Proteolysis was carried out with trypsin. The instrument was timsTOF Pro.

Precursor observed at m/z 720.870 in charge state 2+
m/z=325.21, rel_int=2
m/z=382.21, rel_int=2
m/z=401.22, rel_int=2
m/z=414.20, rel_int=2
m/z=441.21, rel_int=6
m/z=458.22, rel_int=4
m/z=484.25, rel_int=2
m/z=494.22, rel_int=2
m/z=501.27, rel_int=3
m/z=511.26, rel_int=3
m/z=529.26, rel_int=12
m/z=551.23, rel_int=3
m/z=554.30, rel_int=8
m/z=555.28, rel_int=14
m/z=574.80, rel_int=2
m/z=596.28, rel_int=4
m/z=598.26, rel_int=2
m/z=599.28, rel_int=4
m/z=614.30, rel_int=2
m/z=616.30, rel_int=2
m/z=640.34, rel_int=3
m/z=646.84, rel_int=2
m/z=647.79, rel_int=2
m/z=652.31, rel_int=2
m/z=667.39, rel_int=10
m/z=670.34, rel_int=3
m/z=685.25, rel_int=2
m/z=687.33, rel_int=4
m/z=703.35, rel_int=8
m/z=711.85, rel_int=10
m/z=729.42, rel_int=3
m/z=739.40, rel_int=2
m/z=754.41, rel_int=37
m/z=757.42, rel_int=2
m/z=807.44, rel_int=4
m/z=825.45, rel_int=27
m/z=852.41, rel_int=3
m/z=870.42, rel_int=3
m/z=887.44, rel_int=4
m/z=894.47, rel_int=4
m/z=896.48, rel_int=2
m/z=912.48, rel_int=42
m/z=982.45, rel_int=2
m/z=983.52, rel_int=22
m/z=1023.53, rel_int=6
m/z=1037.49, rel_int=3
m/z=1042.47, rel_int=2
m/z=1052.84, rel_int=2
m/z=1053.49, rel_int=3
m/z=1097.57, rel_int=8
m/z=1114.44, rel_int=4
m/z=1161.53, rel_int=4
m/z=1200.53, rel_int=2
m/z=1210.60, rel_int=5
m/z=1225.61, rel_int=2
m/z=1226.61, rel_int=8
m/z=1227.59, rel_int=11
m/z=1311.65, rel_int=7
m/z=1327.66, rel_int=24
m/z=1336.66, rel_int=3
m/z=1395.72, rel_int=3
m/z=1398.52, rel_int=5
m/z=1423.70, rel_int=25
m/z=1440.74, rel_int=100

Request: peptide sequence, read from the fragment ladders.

The precursor ion (m/z 720.870, charge 2+) has a neutral mass of 1439.725 Da.

The y ions, taken from the C-terminus, build up from water plus a proton (19.018):
y? 441.21: +422.19 = an unassigned stretch
y? 554.30: +113.09 = L/I
y? 667.39: +113.09 = L/I
y? 754.41: +87.02 = S
y? 825.45: +71.04 = A
y? 912.48: +87.03 = S
y? 983.52: +71.04 = A
y? 1097.57: +114.05 = N
y? 1226.61: +129.04 = E
y? 1327.66: +101.05 = T
Whole peptide (MH+) minus the last y ion: 113.07 = L/I

b ions, from the N-terminus, starting at a proton (1.007):
b? 458.22: +457.21 = an unassigned stretch
b? 529.26: +71.04 = A
b? 616.30: +87.04 = S
b? 687.33: +71.03 = A
b? 887.44: +200.11 = perhaps L/I + S, or T + V (order unknown)

These steps get as far as LTENASASLL[422.19 Da], leaving the gaps open. L stands for leucine or isoleucine, which have the same mass.

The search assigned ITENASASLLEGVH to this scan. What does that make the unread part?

422.19: EGVH, 422.191 by calculation
The whole peptide comes to 1439.726 Da, against 1439.725 measured.

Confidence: 0.99
Annotation: [(441.21, "y4"), (554.30, "y5"), (667.39, "y6"), (754.41, "y7"), (825.45, "y8"), (912.48, "y9"), (983.52, "y10"), (1097.57, "y11"), (1226.61, "y12"), (1327.66, "y13"), (458.22, "b4"), (529.26, "b5"), (616.30, "b6"), (687.33, "b7"), (887.44, "b9"), (807.44, "y8-H2O"), (894.47, "y9-H2O"), (511.26, "b5-H2O"), (599.28, "b6-NH3"), (870.42, "b9-NH3"), (501.27, "a5"), (711.85, "parent-H2O++"), (1440.74, "parent")]